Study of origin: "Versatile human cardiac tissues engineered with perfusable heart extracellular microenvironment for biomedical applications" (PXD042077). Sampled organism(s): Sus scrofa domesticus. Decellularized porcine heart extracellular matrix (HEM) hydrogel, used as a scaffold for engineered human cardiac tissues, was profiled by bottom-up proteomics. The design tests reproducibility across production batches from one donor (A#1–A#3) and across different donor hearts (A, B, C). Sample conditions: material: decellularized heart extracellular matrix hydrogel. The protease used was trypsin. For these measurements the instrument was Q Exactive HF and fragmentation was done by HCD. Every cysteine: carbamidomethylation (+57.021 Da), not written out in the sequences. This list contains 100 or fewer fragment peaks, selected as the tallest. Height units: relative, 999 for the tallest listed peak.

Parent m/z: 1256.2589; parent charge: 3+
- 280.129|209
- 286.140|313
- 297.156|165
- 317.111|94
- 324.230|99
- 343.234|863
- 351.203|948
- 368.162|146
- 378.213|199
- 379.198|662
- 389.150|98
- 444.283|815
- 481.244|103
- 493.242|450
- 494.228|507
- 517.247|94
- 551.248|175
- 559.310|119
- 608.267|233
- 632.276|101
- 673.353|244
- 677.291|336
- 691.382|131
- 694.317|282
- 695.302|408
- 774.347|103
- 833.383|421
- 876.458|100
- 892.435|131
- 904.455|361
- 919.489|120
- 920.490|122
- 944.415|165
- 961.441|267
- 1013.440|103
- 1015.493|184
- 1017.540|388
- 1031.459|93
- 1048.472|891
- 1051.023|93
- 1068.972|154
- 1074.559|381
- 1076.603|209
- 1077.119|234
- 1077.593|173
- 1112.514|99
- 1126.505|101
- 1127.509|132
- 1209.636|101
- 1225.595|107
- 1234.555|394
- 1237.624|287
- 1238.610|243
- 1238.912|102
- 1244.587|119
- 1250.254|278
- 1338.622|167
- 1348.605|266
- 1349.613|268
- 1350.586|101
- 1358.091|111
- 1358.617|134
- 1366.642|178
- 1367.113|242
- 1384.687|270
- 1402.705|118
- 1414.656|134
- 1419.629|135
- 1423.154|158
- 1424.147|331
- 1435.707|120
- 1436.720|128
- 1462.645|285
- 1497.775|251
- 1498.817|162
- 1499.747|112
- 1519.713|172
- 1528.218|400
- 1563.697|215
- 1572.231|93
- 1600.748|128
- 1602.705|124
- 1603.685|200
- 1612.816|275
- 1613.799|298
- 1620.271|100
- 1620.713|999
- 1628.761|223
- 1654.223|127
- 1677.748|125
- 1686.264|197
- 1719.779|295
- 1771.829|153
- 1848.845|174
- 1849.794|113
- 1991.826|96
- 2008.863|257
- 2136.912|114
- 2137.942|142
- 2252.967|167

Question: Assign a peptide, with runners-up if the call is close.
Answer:
* QPAVDGGSPILGYFIDKCEVGTNNWSQCNDTPVK, 0.99

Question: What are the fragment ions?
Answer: 280.129 is b3-NH3+, 286.140 is AVD internal, 297.156 is b3+, 317.111 is DGGS internal, 324.230 is PIL internal, 343.234 is y3+, 368.162 is GYF internal, 378.213 is b4-H2O+, 379.198 is b4-NH3+, 389.150 is CEV internal, 444.283 is y4+, 481.244 is LGYF internal, 493.242 is b5-H2O+, 494.228 is b5-NH3+, 517.247 is IDKC internal, 551.248 is b6-NH3+, 559.310 is y5+, 608.267 is b7-NH3+, 673.353 is y6+, 691.382 is PILGYF internal, 694.317 is b8-H2O+, 695.302 is b8-NH3+, 833.383 is y7+, 904.455 is b10-H2O+, 944.415 is y8-NH3+, 961.441 is y8+, 1015.493 is b19-H2O++, 1017.540 is b11-H2O+, 1031.459 is y9-NH3+, 1048.472 is y9+, 1068.972 is y18++, 1074.559 is b12-H2O+, 1234.555 is y10+, 1237.624 is b13-H2O+, 1238.610 is b13-NH3+, 1250.254 is precursor-H2O+++, 1348.605 is y11+, 1349.613 is y11+ isotope, 1358.091 is y23-NH3++, 1384.687 is b14-H2O+, 1402.705 is b14+, 1423.154 is y24++, 1462.645 is y12+, 1497.775 is b15-H2O+, 1519.713 is y26-NH3++, 1528.218 is y26++, 1563.697 is y13+, 1602.705 is y14-H2O+, 1603.685 is y14-NH3+, 1612.816 is b16-H2O+, 1613.799 is b16-NH3+, 1620.713 is y14+, 1628.761 is y29++, 1677.748 is y30-NH3++, 1686.264 is y30++, 1719.779 is y15+, 1991.826 is y17-NH3+, 2008.863 is y17+